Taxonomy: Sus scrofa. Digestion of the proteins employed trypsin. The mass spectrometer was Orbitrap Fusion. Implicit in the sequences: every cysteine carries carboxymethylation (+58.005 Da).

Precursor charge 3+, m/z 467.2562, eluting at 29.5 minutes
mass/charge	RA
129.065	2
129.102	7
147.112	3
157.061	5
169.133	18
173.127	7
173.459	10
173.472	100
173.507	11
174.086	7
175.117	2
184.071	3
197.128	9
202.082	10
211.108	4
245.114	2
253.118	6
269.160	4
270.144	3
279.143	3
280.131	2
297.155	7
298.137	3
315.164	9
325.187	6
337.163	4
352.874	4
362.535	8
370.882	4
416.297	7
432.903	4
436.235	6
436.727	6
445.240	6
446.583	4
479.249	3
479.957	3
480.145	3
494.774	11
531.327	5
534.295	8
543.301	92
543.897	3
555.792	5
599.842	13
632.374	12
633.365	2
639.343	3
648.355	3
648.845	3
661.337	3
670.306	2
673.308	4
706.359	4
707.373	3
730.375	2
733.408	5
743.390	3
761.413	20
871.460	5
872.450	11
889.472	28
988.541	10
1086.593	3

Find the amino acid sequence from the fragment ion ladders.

The precursor at m/z 467.2562, charge 3+, has a neutral mass of 1398.747 Da.

y-ion ladder, read starting at the C-terminus, from H2O plus a proton (19.018):
y1 147.112: +128.094 = K
y3 416.297: +269.185 = a gap that fits L/I + R (order open)
y4 531.327: +115.030 = D
y5 632.374: +101.047 = T
y6 761.413: +129.039 = E
y7 889.472: +128.059 = Q
y8 988.541: +99.069 = V
The gap from the last y ion to the whole peptide (MH+) is 411.21, which corresponds to residues left unassigned

Start at 1.007 (a proton) and follow the b series from the N-terminus:
b2 202.082: +201.075 = a gap that fits N + S (order open)
b3 315.164: +113.082 = L/I
b(n) 639.343: +324.179 = residues left unassigned

Given the precursor mass, the b ion at 315.164 and the y ion at 988.541 break bonds that are 97.06 apart: P

Sequence with mass gaps: [201.075 Da]LPVQETD[269.185 Da]K. Each L may be isoleucine.

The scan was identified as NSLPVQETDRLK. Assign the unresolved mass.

201.075 = NS (calculated 201.075)
269.185 = RL (calculated 269.185)
Calculated mass 1398.747 Da; observed 1398.747 Da.

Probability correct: 99%
Interpreted peaks: 129.10 [y1-H2O], 147.11 [y1], 169.13 [int. PV-CO], 174.09 [a2], 184.07 [b2-H2O], 197.13 [int. PV], 202.08 [b2], 297.16 [b3-H2O], 298.14 [b3-NH3], 315.16 [b3], 325.19 [int. PVQ], 362.54 [y9 3+], 416.30 [y3], 436.24 [y7-H2O 2+], 436.73 [y7-NH3 2+], 445.24 [y7 2+], 494.77 [y8 2+], 531.33 [y4], 534.30 [y9-H2O 2+], 543.30 [y9 2+], 599.84 [y10 2+], 632.37 [y5], 639.34 [b6], 670.31 [int. PVQETD], 761.41 [y6], 871.46 [y7-H2O], 872.45 [y7-NH3], 889.47 [y7], 988.54 [y8]